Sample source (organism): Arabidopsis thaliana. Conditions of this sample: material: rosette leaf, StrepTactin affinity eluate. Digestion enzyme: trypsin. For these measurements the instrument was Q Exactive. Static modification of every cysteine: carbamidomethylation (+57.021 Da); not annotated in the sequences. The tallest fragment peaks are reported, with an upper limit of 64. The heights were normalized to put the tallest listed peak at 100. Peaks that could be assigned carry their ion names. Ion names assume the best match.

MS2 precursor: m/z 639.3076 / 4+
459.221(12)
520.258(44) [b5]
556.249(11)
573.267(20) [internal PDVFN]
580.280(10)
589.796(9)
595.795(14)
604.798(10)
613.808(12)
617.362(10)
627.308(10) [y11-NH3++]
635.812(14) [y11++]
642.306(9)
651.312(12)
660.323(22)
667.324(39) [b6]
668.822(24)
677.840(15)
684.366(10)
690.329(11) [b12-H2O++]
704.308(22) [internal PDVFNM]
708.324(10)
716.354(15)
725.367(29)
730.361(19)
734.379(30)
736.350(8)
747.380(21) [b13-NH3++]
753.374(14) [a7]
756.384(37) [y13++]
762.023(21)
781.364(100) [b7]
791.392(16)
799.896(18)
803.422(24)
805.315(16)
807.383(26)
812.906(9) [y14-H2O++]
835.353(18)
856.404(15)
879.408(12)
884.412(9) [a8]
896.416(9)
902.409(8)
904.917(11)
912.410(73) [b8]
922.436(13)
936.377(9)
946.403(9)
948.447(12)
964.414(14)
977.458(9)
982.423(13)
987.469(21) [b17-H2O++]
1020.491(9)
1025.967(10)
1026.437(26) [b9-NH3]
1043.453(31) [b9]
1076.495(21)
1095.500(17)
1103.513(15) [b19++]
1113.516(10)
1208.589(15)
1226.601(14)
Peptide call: AHPDVFNMMLQILEDGRLTDSK + an aluminium ion in place of three protons (+23.958 Da) (site open), possible
Measured neutral mass: 2553.201 Da